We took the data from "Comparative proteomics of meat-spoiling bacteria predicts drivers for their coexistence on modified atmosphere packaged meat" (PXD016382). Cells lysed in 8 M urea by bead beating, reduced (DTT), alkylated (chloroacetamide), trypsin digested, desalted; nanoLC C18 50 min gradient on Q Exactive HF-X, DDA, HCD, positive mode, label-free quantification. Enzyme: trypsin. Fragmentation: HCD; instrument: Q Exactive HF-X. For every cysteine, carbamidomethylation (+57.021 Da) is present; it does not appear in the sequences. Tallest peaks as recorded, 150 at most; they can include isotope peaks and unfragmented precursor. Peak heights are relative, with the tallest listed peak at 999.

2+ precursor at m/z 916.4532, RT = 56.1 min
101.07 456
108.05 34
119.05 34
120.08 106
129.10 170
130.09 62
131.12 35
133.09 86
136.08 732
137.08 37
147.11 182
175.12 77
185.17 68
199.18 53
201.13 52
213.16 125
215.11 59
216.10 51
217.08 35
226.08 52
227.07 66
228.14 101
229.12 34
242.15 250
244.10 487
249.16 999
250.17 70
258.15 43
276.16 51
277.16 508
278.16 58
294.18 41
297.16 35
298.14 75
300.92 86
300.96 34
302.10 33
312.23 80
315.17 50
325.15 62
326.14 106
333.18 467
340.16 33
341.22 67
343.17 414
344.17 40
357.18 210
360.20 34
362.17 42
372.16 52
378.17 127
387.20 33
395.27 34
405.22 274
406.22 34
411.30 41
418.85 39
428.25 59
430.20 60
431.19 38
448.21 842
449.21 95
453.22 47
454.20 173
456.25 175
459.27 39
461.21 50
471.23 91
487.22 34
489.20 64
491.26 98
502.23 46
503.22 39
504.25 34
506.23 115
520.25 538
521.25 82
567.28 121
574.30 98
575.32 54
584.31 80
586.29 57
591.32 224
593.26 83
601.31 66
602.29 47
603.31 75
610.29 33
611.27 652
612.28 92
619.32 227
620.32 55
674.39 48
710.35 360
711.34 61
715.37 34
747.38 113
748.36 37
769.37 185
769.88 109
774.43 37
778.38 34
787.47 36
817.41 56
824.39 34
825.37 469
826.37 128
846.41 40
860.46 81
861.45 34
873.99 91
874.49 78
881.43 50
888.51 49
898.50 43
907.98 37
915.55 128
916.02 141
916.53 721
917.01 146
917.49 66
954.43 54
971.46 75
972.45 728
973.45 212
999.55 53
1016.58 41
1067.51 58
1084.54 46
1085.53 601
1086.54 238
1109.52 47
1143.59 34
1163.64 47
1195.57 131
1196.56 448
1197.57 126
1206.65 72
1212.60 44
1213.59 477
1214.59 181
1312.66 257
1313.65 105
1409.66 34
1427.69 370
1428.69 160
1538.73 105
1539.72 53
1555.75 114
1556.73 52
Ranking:
- YLQDVQLFDVYN(deam)GEK: 99%
PTMs: deamidation on N12
Theoretical neutral mass: 1830.8676 Da
Mass error: +13.2 ppm
Intensity explained: 74%
Bonds covered: 13 of 14
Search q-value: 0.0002
Precursor neutral mass: 1830.892 Da
Fragment matches:
  101.07 imm. Q
  120.08 imm. F
  129.10 y1-H2O
  130.09 y1-NH3
  136.08 imm. Y
  137.08 imm. Y 13C
  147.11 y1
  215.11 int(DV)
  216.10 int(QD-CO)
  228.14 int(VQ)
  242.15 int(LQ)
  244.10 int(QD)
  249.16 a2
  250.17 a2 13C
  258.15 y2-H2O
  276.16 y2
  277.16 b2
  278.16 b2 13C
  302.10 int(N(deam)GE)
  315.17 y3-H2O
  333.18 y3
  341.22 int(VQL)
  343.17 int(QDV)
  344.17 int(QDV) 13C
  357.18 int(LQD)
  362.17 int(FDV)
  378.17 int(DVY)
  387.20 b3-H2O
  405.22 b3
  406.22 b3 13C
  430.20 y4-H2O
  431.19 y4-NH3
  448.21 y4
  449.21 y4 13C
  456.25 int(LQDV)
  471.23 int(QDVQ)
  502.23 b4-H2O
  503.22 b4-NH3
  504.25 int(QLFD)
  520.25 b4
  521.25 b4 13C
  591.32 a5
  593.26 y5-H2O
  601.31 b5-H2O
  602.29 b5-NH3
  611.27 y5
  612.28 y5 13C
  619.32 b5
  620.32 b5 13C
  710.35 y6
  747.38 b6
  769.37 y13-H2O^2+
  769.88 y13-H2O^2+ 13C
  778.38 y13^2+
  825.37 y7
  860.46 b7
  954.43 y8-H2O
  972.45 y8
  973.45 y8 13C
  1067.51 y9-H2O
  1085.53 y9
  1086.54 y9 13C
  1195.57 y10-H2O
  1196.56 y10-NH3
  1197.57 y10-NH3 13C
  1213.59 y10
  1214.59 y10 13C
  1312.66 y11
  1427.69 y12
  1428.69 y12 13C
  1538.73 b13-H2O
  1555.75 y13